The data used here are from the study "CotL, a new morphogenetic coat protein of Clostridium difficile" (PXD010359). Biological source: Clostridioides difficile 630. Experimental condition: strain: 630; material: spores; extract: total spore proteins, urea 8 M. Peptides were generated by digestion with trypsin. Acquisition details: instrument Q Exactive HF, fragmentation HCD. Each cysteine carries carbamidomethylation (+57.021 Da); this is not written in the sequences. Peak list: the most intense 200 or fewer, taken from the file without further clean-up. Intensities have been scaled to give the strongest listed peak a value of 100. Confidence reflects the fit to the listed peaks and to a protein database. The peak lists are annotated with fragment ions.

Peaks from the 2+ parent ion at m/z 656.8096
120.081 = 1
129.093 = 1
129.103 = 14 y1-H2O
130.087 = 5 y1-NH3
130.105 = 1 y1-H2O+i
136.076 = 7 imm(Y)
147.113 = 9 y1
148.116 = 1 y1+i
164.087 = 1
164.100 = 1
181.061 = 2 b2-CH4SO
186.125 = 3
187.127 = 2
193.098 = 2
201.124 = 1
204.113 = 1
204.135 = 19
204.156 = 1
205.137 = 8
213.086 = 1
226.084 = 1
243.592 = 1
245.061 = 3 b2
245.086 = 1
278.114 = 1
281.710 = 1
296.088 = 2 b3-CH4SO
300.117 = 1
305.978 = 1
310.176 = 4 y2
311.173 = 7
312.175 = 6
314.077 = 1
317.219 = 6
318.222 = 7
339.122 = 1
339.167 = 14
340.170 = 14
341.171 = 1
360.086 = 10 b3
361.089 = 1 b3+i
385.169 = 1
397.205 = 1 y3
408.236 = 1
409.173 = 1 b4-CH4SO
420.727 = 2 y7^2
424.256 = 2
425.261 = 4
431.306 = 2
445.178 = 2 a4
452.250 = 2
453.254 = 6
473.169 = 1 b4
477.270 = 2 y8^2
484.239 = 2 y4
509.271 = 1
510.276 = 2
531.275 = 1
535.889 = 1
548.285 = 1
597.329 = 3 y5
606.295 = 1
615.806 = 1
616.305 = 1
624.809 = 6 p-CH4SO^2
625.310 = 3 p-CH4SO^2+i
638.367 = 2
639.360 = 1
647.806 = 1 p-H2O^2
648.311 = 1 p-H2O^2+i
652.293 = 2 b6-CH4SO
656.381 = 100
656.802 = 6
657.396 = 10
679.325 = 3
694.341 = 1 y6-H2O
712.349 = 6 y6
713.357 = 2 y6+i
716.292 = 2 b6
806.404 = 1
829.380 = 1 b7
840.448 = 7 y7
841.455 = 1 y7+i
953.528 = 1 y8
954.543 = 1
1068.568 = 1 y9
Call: M(ox)N(-nh3)DIKDLSSYK
Conf.: fairly confident, 90%
PTMs: oxidation on M1 and ammonia loss on N2
Molecular formula: C56H89N13O21S
Error: +2.3 ppm
Matched intensity: 30%
From protein: Alpha-subunit of electron transfer flavoprotein (etfA1, Q188I8)
Measured neutral mass: 1311.605 Da